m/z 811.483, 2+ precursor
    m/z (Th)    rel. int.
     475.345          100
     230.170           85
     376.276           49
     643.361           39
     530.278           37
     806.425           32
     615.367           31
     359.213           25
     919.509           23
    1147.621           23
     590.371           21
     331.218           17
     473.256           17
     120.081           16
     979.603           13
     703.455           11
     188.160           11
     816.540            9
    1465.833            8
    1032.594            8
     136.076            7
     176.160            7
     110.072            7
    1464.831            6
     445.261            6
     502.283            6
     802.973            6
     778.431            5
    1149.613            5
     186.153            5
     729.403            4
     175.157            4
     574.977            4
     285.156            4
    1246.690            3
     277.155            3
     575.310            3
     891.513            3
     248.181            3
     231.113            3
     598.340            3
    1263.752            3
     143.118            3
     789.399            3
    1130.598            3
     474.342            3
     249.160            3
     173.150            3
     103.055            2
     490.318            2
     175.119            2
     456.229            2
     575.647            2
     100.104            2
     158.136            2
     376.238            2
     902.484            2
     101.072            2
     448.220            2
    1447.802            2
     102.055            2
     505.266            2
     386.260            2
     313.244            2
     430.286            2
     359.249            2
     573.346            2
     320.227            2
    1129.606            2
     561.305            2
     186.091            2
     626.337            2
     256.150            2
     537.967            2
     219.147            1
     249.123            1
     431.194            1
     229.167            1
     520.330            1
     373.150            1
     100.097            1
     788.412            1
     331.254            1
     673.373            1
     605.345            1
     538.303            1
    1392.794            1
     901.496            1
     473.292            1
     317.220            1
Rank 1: [TMT6plex]-ENGIYLIDVK[TMT6plex] [almost certain, 99%]
Elemental formula: C69[13C]8H126N14[15N]2O21 | Monoisotopic mass: 1620.9493 Da | Matched intensity: 81% | Cleavages seen: 9 of 9 | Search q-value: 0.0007 | Organism: Mus musculus | Neutral mass: 1620.951 Da | Residues the ladder does not order: none
Interpreted peaks:
imm(E) 102.055
imm(Y) 136.076
intact tag 230.170
internal IY-CO 249.160
internal IY 277.155
internal NGI 285.156
a1 331.218
b1 359.213
y1-NH3 359.249
y1 376.276
a2 445.261
internal NGIY 448.220
b2-NH3 456.229
b2 473.256
y2 475.345
a3 502.283
internal YLID 505.266
b3 530.278
y3-NH3 573.346
y3 590.371
a4 615.367
b4-NH3 626.337
b4 643.361
y4 703.455
a5 778.431
b5-H2O 788.412
b5-NH3 789.399
precursor-NH3++ 802.973
b5 806.425
y5 816.540
a6 891.513
b6-H2O 901.496
b6-NH3 902.484
b6 919.509
y6 979.603
b7 1032.594
b8-H2O 1129.606
b8-NH3 1130.598
b8 1147.621
b9 1246.690
y9 1263.752

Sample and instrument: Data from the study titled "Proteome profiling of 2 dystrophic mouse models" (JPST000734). Source organism: Mus musculus. Digestion protease: trypsin. Fragmentation: HCD; instrument: Q Exactive.